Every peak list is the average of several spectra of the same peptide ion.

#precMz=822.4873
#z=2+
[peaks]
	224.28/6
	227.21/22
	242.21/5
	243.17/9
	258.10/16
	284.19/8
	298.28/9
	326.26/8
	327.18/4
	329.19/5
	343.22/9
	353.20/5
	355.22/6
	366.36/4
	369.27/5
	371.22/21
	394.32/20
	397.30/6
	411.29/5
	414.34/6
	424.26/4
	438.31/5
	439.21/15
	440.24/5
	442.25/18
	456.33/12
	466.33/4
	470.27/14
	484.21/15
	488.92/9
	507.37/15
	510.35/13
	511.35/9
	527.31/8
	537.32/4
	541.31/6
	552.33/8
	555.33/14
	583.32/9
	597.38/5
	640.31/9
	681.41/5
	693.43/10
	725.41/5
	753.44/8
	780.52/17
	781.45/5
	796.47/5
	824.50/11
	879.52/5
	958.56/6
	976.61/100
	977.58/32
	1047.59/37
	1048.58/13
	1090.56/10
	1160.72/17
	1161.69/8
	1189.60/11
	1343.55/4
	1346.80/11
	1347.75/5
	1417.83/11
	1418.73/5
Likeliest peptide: LLAGELAPVSGEIGL(+6.02)AK (99%)
Modifications: a heavy SILAC label on L15
Elemental formula: C68[13C]6H128N18O23
Intensity explained: 55%
Bonds covered: 11 of 16
Source protein: Probable ATP-binding protein YheS (yheS, P63389)
Order not fixed by the main ion series: G11-E12, G14-K17
Matched peaks:
- y10+, 976.61
- y11+, 1047.59
- y10+ M+1, 977.58
- b2+, 227.21
- y4+, 394.32
- y12+, 1160.72
- y8+, 780.52
- y5+, 507.37
- b5+, 484.21
- y11+ M+1, 1048.58
- a5+, 456.33
- y15+, 1417.83
- y14+, 1346.80
- y7+, 693.43
- y10++, 488.92
- b3+, 298.28
- y12+ M+1, 1161.69
- b4+, 355.22
- y10-H2O+, 958.56
- y9+, 879.52
- y8+ M+1, 781.45
- b6+, 597.38
- y15+ M+1, 1418.73
- y14+ M+1, 1347.75
- b5-H2O+, 466.33

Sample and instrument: The sample was sourced from Escherichia coli. Fragmentation used: HCD. Expect fragment mass errors of up to 0.5 m/z.